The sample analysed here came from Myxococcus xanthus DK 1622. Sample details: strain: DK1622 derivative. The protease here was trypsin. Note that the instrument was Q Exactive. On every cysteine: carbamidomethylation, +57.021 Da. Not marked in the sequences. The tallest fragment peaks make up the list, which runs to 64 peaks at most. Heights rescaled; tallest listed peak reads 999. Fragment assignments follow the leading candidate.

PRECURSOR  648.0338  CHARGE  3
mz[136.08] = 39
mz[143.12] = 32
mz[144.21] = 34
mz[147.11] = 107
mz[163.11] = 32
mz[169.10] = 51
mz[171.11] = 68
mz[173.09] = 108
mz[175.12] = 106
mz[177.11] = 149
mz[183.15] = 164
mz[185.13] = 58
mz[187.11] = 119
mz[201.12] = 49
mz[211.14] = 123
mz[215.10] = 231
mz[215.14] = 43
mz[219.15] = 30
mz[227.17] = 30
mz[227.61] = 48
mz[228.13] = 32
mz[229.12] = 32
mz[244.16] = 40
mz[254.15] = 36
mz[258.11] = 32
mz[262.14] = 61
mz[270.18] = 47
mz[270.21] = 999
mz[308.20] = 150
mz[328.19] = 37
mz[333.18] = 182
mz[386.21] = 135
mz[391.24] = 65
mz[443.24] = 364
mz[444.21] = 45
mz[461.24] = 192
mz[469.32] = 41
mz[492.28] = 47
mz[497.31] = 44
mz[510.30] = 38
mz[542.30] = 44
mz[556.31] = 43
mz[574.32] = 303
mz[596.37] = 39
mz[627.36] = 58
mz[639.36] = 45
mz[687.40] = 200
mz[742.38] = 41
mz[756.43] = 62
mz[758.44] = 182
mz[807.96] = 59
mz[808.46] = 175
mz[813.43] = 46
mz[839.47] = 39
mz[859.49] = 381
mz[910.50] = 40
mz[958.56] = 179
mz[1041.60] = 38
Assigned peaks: y1 +K 147.11, y2 +D 262.14, y3 +A 333.18, y4 +Q 461.24, y5 +I 574.32, y6 +L 687.40, y7 +A 758.44, y8 +T 859.49, y9 +V 958.56, y15²⁺ 807.96, b2 +VD 215.10, b3 +L 328.19, y4-NH3 444.21, y5-H2O 556.31, a2 187.11, LPP internal 308.20
Candidate sequences:
1. VDLPPLTTFVTALIQADK	high, 99%
Molecular formula: C90H148N20O27; Precursor mass error: -1.4 ppm; Bond coverage: 11 of 17